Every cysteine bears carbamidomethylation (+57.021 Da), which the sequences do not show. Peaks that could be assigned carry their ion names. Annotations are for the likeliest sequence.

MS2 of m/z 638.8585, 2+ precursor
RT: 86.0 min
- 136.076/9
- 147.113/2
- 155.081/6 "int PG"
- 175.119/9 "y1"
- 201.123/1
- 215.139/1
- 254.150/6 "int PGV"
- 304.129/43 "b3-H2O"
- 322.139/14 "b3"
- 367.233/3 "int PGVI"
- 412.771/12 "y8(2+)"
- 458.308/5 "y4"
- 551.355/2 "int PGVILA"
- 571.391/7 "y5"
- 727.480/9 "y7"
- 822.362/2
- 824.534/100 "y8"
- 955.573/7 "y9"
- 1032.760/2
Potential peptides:
1) SSFMPGVILAVR (0.99)
Mass error: +1.2 ppm; Cleavages seen: 6 of 11; Measured neutral mass: 1275.702 Da; Residues the ladder does not order: S1-F3, G6-V7, L9-V11

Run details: Digestion enzyme: trypsin. Data acquired on Q Exactive.